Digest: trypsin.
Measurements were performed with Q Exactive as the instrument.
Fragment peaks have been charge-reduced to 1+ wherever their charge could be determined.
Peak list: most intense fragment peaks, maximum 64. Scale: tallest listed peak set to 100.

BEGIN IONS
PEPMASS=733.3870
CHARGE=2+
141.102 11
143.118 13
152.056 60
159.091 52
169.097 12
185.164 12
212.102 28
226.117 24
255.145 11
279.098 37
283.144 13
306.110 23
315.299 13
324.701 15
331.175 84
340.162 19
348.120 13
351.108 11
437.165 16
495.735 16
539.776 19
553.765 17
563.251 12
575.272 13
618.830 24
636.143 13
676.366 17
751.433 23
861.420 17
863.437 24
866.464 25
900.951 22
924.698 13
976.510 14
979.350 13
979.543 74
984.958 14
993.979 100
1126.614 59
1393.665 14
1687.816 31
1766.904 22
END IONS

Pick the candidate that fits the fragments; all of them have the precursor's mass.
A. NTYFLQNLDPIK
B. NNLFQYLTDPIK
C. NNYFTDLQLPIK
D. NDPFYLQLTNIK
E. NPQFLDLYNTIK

Final answer: E, NPQFLDLYNTIK. b and y ions that find a matching peak: 1 for A, 1 for B, 1 for C, 1 for D and 7 for E.

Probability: 0.99
Peak assignments: 212.102: b2 | 340.162: b3 | 618.830: y10-H2O++ | 676.366: y11++ | 751.433: y6 | 866.464: y7 | 979.543: y8 | 1126.614: y9